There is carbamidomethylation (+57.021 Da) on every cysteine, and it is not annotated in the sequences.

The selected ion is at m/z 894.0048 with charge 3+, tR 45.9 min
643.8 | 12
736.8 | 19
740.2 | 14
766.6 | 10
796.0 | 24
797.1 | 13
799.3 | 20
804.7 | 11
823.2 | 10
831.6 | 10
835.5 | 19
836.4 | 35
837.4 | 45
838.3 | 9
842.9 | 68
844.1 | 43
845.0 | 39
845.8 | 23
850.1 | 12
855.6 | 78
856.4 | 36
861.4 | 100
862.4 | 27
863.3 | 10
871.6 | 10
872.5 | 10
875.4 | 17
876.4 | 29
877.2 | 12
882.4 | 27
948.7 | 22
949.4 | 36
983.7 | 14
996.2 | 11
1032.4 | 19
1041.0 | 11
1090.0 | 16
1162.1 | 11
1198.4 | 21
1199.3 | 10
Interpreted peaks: 643.8 (y12^2) | 736.8 (y14^2) | 842.9 (y16^2) | 949.4 (y18^2) | 1032.4 (y19^2) | 1090.0 (y20^2) | 1198.4 (y22^2) | 837.4 (y23^3) | 996.2 (b9) | 1041.0 (y20-H3PO4^2) | 861.4 (p-H3PO4^3)
Assignment: GLNGCDS[+79.9663]PDPDADDSVGHSPESEDK
Probability: 90%
Runners-up: none found
Formula: C102H155N30O51PS
Theoretical neutral mass: 2678.9916 Da
Explained intensity: 37%
Cleavages seen: 8 of 24
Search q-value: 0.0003
Protein's organism: Mus musculus
Precursor neutral mass: 2678.993 Da
Order not shown by the fragments: G1-L2, G4-C5, P8-D9, P10-D11, A12-D13, D14-K25

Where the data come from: organism=Mus musculus. Sample conditions: material: hippocampus; time: 9 months of age; extract: TiO2-enriched phosphopeptides. Enzyme: trypsin. The peptide ions were fragmented by CID; the mass spectrometer was LTQ Orbitrap Elite. The fragment scans are low resolution (about ±0.5 m/z).